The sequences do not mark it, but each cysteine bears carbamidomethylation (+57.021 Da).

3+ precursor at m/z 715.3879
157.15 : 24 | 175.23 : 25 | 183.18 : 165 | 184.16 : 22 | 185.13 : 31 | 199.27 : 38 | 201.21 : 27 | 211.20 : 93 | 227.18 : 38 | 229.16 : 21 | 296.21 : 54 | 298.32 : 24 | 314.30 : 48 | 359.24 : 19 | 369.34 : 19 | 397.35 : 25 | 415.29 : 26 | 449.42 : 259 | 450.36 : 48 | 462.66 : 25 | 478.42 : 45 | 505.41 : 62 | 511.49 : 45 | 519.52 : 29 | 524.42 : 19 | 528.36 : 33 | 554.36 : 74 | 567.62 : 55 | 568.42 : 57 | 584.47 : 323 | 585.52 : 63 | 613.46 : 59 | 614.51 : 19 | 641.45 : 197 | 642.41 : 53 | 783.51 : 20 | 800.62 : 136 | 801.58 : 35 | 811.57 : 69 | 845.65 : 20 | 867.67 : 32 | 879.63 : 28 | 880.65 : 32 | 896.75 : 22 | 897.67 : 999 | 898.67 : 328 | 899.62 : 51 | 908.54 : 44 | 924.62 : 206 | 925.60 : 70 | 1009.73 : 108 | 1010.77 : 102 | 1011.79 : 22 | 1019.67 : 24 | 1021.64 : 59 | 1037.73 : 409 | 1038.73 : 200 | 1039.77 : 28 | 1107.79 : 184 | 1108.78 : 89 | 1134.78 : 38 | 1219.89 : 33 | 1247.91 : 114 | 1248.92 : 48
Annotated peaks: 175.23 = y1 +R | 584.47 = y5 | 800.62 = y7 +SE | 897.67 = y8 +P | 449.42 = y8(2+) | 1010.77 = y9 +L | 1107.79 = y10 +P | 478.42 = b5 | 641.45 = b6 +Y | 867.67 = b8 +PE | 924.62 = b9 +G | 1037.73 = b10 +L | 519.52 = b10(2+) | 1134.78 = b11 +P | 1247.91 = b12 +L | 879.63 = y8-H2O | 880.65 = y8-NH3 | 1019.67 = b10-H2O | 199.27 = a2 | 613.46 = a6 | 1009.73 = a10 | 585.52 = y5 isotope | 642.41 = b6 isotope | 801.58 = y7 isotope | 898.67 = y8 isotope | 925.60 = b9 isotope | 1011.79 = y9 isotope | 1038.73 = b10 isotope | 1108.78 = y10 isotope | 1248.92 = b12 isotope
Proposed peptides:
  LLGGHYPEGLPLPSEPQLAR - 0.99
PTMs: none | Calculated mass: 2143.1426 Da | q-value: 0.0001 | Source protein: Histidine utilization repressor HutC, putative (DR_0265, Q9RXP4) | Location: 39-58 | Residues the ladder does not order: L1-H5, P7-E8, S14-E15, P16-A19

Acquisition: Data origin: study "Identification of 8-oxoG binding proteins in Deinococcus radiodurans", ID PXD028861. The biological source of the sample is Deinococcus radiodurans R1 = ATCC 13939 = DSM 20539. Experimental condition: strain: R1 (ATCC 13939); material: whole-cell lysate; genotype: wild type; treatment: 8-oxoG-modified RNA bait; medium: TGY; time: harvested at OD600 0.8; extract: RNA affinity pull-down eluate. Cleavage enzyme: trypsin. Fragmentation mode: HCD. Fragment m/z values are accurate only to about 0.5.